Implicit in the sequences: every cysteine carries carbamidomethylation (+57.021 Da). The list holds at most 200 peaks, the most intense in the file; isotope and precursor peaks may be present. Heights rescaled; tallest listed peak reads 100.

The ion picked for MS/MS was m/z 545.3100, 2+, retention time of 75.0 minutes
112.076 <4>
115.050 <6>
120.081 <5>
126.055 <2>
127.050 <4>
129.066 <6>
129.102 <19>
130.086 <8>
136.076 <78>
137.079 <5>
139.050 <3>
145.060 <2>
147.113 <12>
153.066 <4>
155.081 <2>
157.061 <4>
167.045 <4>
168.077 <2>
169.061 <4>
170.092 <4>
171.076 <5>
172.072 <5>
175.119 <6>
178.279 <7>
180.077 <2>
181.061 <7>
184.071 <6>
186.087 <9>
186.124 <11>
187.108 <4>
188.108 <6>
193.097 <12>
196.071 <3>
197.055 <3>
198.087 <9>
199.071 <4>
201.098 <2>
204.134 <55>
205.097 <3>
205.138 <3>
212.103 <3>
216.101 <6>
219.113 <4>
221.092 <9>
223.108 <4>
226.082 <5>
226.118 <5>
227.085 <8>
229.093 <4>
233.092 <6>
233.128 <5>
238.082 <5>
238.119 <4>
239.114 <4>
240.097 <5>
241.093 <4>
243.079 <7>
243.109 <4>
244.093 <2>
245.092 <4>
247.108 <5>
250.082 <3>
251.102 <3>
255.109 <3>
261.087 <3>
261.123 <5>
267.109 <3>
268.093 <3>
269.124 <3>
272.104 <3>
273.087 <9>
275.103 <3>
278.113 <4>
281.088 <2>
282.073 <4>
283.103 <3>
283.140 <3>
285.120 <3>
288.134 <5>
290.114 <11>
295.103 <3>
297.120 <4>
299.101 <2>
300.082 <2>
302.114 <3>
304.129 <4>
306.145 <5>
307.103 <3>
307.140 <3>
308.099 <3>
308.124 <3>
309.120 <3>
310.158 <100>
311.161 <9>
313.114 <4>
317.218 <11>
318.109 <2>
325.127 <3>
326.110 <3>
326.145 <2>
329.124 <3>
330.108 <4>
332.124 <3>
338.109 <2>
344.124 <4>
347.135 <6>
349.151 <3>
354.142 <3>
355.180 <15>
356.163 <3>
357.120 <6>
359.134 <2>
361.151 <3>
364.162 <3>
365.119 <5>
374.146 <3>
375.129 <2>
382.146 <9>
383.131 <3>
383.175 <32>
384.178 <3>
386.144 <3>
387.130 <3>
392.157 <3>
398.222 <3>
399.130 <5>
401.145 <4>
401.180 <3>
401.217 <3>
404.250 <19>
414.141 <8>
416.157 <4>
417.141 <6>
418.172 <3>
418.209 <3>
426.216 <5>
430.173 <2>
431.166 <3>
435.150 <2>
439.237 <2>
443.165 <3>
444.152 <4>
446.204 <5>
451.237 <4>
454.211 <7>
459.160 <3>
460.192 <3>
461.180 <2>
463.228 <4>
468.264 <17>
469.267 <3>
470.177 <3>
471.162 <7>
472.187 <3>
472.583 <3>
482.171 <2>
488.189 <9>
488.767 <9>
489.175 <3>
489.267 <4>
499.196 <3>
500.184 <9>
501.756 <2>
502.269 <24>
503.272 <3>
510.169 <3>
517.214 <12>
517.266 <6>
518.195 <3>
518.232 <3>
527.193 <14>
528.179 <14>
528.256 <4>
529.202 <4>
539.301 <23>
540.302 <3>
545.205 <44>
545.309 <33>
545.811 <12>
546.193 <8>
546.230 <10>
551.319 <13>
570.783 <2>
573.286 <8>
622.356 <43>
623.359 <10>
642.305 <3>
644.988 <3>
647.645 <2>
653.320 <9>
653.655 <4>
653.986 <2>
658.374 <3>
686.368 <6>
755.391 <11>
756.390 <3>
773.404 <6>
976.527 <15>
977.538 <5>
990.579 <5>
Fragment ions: 147.11 = y(1), 204.13 = y(2), 317.22 = y(3), 404.25 = y(4), 551.32 = y(5), 622.36 = y(6), 976.53 = y(7), 488.77 = y(7)²⁺, 468.26 = b(2), 539.30 = b(3), 686.37 = b(4), 773.40 = b(5), 129.10 = y(1)-H2O, 130.09 = y(1)-NH3, 186.12 = y(2)-H2O, 187.11 = y(2)-NH3, 451.24 = b(2)-NH3, 755.39 = b(5)-H2O, 658.37 = a(4), 545.31 = p²⁺, 288.13 = int. AFS-H2O, 306.15 = int. AFS, 573.29 = int. K[+226.0776]AF, 120.08 = Imm-F, 205.14 = y(2)+i, 469.27 = b(2)+i, 489.27 = y(7)²⁺+i, 540.30 = b(3)+i, 545.81 = p²⁺+i, 623.36 = y(6)+i, 756.39 = b(5)-H2O+i, 977.54 = y(7)+i
Peptide call: LK[+226.0776]AFSIGK
Estimated confidence: fairly confident
Mods: biotinylation on K2; Elemental formula: C51H84N12O12S; Matched intensity: 28%; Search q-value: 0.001; From protein: U2 snRNP-associated SURP motif-containing protein (U2surp, Q6NV83); Species: Mus musculus; Neutral mass: 1088.605 Da

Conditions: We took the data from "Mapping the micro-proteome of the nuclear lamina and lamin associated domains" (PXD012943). Sample from Mus musculus. Digestion of the proteins employed trypsin. Instrument and fragmentation method: LTQ Orbitrap, HCD.